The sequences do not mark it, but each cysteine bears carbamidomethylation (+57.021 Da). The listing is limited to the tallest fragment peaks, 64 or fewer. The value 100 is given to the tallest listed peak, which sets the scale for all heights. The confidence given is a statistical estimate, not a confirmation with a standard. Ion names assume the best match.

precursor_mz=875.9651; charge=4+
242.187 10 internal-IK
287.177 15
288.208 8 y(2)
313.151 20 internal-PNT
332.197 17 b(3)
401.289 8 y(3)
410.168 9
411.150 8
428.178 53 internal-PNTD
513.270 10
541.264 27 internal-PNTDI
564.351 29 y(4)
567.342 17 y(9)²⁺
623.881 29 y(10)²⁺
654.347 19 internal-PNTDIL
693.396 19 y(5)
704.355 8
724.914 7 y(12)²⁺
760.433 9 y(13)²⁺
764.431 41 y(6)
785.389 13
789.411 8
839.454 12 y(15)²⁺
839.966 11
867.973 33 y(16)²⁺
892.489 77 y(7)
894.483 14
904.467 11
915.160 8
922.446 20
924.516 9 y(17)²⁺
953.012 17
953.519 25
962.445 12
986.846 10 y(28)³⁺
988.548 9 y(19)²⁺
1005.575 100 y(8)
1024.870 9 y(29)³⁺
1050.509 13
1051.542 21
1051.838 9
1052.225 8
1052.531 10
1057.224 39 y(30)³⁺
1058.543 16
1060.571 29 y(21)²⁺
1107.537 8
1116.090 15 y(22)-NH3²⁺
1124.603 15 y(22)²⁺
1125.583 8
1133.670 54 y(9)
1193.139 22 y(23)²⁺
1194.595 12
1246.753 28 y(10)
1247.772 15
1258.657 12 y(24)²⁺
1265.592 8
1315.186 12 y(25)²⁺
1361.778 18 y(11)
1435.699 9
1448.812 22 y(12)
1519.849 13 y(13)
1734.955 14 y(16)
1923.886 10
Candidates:
1. FALPNTDILMHQGSAGLGGTASDIKIQAEYLLR 0.99
Mods: none; Chemical formula: C155H250N42O48S; Calculated monoisotopic mass: 3499.8133 Da; Precursor mass error: +5.1 ppm; Intensity explained: 72%; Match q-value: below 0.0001; Protein: ATP-dependent Clp protease proteolytic subunit (clpP, A0ABY6IHH4); Protein positions: 110-142; Stretches of unproven order: F1-L3, T6-I8, G13-S14, A15-G16, G19-T20, L32-R33

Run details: Species sampled: Streptomyces peucetius subsp. caesius. Protease used: trypsin. The fragmentation method was HCD, and the measurements were made on Q Exactive HF.